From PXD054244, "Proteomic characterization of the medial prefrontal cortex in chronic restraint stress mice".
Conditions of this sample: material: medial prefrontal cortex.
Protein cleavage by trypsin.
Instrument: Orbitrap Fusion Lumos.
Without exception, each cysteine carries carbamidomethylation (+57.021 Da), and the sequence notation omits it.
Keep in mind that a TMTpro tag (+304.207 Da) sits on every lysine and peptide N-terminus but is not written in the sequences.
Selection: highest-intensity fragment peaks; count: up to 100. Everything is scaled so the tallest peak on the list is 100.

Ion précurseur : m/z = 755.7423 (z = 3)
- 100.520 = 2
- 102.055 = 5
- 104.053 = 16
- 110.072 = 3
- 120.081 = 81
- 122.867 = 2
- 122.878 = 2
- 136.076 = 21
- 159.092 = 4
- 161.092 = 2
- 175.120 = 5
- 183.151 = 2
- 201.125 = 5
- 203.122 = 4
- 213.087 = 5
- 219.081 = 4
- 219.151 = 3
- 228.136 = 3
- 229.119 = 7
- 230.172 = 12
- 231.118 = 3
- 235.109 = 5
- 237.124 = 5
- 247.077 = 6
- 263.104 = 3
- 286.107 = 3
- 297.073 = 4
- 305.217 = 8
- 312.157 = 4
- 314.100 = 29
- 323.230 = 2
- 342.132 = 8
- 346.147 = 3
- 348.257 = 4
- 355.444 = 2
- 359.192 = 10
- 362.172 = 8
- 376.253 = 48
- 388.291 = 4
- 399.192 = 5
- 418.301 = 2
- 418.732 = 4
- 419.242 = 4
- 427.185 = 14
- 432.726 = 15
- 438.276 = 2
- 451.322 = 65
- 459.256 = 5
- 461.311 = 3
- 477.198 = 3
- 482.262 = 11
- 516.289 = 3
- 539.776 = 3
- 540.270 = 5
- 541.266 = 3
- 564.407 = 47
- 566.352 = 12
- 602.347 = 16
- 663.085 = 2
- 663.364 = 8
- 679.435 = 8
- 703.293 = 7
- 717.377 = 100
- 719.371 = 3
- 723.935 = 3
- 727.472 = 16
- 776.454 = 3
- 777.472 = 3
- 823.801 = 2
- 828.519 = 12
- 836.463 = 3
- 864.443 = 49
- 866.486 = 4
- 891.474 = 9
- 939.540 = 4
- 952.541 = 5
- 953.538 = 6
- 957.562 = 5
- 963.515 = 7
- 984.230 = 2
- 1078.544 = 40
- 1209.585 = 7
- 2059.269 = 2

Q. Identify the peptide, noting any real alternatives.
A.
- APEDFVDMVETYLK (almost certain, 99%)

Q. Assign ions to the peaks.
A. 102.055 (immonium E) | 104.053 (immonium M) | 120.081 (immonium F) | 136.076 (immonium Y) | 201.125 (int(VE-CO)) | 203.122 (int(MV-CO)) | 219.081 (int(DM-CO)) | 229.119 (int(VE)) | 231.118 (int(MV)) | 235.109 (int(DF-CO)) | 247.077 (int(DM)) | 263.104 (int(DF)) | 305.217 (cleaved tag) | 342.132 (int(PED)) | 346.147 (int(VDM)) | 348.257 (a1) | 362.172 (int(DFV)) | 376.253 (b1) | 451.322 (y1) | 477.198 (int(DFVD)) | 564.407 (y2) | 602.347 (b3) | 703.293 (int(PEDFVD)) | 717.377 (b4) | 727.472 (y3) | 828.519 (y4) | 864.443 (b5) | 957.562 (y5) | 963.515 (b6) | 1078.544 (b7) | 1209.585 (b8)

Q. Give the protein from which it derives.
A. GTP-binding protein 8 (Gtpbp8, Q9CY28), residues 173 to 186.

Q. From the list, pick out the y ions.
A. y1, y2, y3, y4 and y5.